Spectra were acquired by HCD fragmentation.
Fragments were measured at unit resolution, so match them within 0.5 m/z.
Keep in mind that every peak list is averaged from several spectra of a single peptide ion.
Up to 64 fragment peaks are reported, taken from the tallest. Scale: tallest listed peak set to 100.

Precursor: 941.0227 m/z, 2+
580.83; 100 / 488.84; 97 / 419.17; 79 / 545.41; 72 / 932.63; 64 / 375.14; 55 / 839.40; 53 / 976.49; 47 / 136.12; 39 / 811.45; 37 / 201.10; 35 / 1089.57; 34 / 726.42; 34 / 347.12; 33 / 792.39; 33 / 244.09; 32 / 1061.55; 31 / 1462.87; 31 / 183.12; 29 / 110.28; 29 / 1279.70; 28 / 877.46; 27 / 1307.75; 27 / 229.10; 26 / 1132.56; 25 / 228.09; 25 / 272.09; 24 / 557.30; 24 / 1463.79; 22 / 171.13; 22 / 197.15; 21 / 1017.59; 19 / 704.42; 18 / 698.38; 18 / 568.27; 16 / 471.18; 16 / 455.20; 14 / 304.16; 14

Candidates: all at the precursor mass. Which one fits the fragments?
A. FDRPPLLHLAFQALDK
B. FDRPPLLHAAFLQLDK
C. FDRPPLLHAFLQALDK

(A)
Matched b and y ions by option: 12 for A, 7 for B and 8 for C.

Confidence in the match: 0.99
Explained peaks: b10^2+ at 580.83 | b8^2+ at 488.84 | b3 at 419.17 | b9^2+ at 545.41 | y3 at 375.14 | b7 at 839.40 | b8 at 976.49 | a7 at 811.45 | b9 at 1089.57 | b6 at 726.42 | y7 at 792.39 | y2-H2O at 244.09 | y13 at 1462.87 | a11 at 1279.70 | b11 at 1307.75 | a10 at 1132.56 | y5-NH3 at 557.30 | y13 M+1 at 1463.79 | y6-NH3 at 704.42 | a6 at 698.38